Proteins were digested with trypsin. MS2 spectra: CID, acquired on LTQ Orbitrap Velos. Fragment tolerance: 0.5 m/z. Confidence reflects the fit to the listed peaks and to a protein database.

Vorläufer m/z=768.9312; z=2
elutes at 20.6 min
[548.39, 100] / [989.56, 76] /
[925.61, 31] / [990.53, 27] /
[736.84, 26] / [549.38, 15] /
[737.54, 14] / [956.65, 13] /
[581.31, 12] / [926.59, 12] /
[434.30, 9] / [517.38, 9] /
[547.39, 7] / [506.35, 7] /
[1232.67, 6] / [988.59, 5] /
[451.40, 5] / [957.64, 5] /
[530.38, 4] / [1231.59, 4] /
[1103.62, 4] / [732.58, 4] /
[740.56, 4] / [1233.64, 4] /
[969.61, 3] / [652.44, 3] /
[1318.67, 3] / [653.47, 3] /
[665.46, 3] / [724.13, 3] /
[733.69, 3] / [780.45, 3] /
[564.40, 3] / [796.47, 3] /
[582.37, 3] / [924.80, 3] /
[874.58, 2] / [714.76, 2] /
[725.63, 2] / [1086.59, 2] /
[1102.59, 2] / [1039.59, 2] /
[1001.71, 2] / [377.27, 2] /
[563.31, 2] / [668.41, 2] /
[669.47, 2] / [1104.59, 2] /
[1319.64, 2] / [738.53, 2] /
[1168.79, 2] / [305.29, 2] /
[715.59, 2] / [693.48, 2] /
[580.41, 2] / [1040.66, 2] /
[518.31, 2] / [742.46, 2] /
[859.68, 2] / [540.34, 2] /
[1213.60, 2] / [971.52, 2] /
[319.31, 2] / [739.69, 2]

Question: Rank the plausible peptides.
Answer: (itraq8)-EM(ox)PPVDPK(itraq8) 0.99

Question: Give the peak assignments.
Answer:
434.30: b1
451.40: y1
530.38: y2-H2O
548.39: y2
549.38: y2 M+1
563.31: b2-H2O
581.31: b2
582.37: b2 M+1
874.58: b5
956.65: y6
957.64: y6 M+1
971.52: b6-H2O
989.56: b6
990.53: b6 M+1
1103.62: y7
1104.59: y7 M+1

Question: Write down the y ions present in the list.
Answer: y1, y2, y6 and y7.